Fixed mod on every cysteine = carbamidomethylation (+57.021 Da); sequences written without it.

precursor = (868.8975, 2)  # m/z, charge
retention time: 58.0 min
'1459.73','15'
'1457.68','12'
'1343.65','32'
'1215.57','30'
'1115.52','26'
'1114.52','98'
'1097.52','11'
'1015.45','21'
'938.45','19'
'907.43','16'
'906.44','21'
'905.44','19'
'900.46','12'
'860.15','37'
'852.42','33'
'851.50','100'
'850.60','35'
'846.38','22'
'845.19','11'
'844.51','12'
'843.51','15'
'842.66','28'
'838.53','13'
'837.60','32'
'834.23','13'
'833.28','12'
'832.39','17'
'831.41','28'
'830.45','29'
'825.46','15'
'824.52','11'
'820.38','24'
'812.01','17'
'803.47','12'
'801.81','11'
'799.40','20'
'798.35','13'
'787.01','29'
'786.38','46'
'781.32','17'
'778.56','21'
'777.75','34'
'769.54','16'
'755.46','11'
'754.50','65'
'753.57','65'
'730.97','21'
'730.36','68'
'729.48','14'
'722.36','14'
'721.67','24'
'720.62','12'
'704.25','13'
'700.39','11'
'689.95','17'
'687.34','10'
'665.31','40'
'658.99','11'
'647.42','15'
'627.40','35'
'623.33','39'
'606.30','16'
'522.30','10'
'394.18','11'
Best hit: NYPHTSVTDVTQNNF - very high, 99%
Modifications: none
Molecular formula: C75H109N21O27
Error: +0.2 ppm
Intensity explained: 39%
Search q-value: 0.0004
Organism: Homo sapiens
Order not shown by the fragments: P3-S6
Peak identities:
394.18  y3
522.30  y4
606.30  y5-NH3
623.33  y5
700.39  b6
722.36  y6
729.48  b13++
730.36  y13++
781.32  b7-H2O
786.38  b14++
799.40  b7
812.01  y14++
820.38  y7-NH3
860.15  precursor-H2O++
900.46  b8
938.45  y8
1015.45  b9
1097.52  b10-NH3
1114.52  b10
1115.52  b10 isotope
1215.57  b11
1343.65  b12
1457.68  b13
1459.73  y13

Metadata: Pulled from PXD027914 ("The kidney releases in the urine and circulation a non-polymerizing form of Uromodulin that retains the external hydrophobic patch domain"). The sample under study is from Homo sapiens. Proteins were cut into peptides with chymotrypsin. Peptides were fragmented with CID. Fragment tolerance: 0.5 m/z.